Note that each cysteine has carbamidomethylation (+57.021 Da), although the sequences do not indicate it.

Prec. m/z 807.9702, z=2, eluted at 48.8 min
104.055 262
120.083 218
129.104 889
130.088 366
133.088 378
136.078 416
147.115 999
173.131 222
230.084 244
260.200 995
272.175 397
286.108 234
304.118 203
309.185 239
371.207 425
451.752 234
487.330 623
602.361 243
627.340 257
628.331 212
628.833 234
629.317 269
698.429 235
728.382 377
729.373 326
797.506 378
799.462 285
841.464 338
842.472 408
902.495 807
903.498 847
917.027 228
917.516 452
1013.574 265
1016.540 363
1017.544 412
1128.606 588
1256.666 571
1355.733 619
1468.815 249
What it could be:
- RVDTLLVTDDAGVLK (confidence 99%)
PTMs: none
Chemical formula: C70H123N19O24
Precursor mass error: +16.7 ppm
Explained intensity: 47%
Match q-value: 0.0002
Source protein: Quaternary amine transport ATP-binding protein (RAK27_17090, A0AAW9JUZ1)
Residues: 279-293
Observed mass: 1613.926 Da
Residues whose order the peaks leave open: R1-D3, T4-L6, T8-D9, A11-G12
Assignments:
104.055 262 ?
120.083 218 ?
129.104 889 y1-H2O
130.088 366 y1-NH3
133.088 378 ?
136.078 416 ?
147.115 999 y1
173.131 222 ?
230.084 244 ?
260.200 995 y2
272.175 397 ?
286.108 234 ?
304.118 203 ?
309.185 239 ?
371.207 425 b3
451.752 234 ?
487.330 623 y5
602.361 243 y6
627.340 257 ?
628.331 212 ?
628.833 234 b12++
629.317 269 ?
698.429 235 b6
728.382 377 ?
729.373 326 ?
797.506 378 b7
799.462 285 ?
841.464 338 ?
842.472 408 ?
902.495 807 ?
903.498 847 ?
917.027 228 ?
917.516 452 ?
1013.574 265 b9
1016.540 363 ?
1017.544 412 ?
1128.606 588 b10
1256.666 571 b12
1355.733 619 b13
1468.815 249 b14

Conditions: Sample details: material: bacterial cells; medium: meat simulation medium; time: exponential growth phase. The protease here was trypsin. Instrument: Q Exactive HF-X, HCD.